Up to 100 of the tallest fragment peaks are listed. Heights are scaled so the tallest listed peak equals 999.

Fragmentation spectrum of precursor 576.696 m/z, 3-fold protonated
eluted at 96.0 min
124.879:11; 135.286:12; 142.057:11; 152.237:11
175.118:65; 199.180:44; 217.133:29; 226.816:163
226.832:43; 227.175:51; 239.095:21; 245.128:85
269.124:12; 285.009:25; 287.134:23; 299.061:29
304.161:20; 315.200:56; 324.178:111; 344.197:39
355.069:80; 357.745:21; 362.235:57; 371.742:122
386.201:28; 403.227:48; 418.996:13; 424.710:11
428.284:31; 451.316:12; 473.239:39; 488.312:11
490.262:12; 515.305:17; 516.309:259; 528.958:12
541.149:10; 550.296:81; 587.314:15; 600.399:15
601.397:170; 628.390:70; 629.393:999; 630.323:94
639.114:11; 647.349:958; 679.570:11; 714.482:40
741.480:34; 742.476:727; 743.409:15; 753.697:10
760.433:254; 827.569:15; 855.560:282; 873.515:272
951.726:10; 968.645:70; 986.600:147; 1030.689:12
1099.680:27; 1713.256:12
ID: [TMTpro]-GPGLILLIPFVER - 0.99
Molecular formula: C77[13C]7H139N17[15N]2O19
Calculated mass: 1727.0670 Da
Bonds covered: 11 of 12
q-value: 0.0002
Protein match: Band 7 protein (Bd2304, Q6MKS9)
Location: 41-53
Observed mass: 1727.066 Da
Order not fixed by the main ion series: P2-G3
Annotation:
* 175.118 = y1 +R
* 304.161 = y2 +E
* 403.227 = y3 +V
* 550.296 = y4 +F
* 647.349 = y5 +P
* 324.178 = y5^2
* 760.433 = y6 +I
* 873.515 = y7 +L
* 986.600 = y8 +L
* 1099.680 = y9 +I
* 362.235 = b1 +[TMTpro]-G
* 516.309 = b3 +PG
* 629.393 = b4 +L
* 742.476 = b5 +I
* 855.560 = b6 +L
* 968.645 = b7 +L
* 287.134 = y2-NH3
* 386.201 = y3-NH3
* 630.323 = y5-NH3
* 743.409 = y6-NH3
* 488.312 = a3
* 601.397 = a4
* 714.482 = a5
* 827.569 = a6
* 199.180 = internal LI-CO
* 217.133 = internal PF-CO
* 227.175 = internal LI
* 245.128 = internal PF
* 344.197 = internal PFV
* 473.239 = internal PFVE

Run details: Biological source: Bdellovibrio bacteriovorus HD100. Sample details: strain: HD100 and K-12 MG1655; material: cell pellet; genotype: wild type; medium: Ca/HEPES buffer. The proteins underwent trypsin digestion. What were the spectra measured on? Orbitrap Fusion Lumos.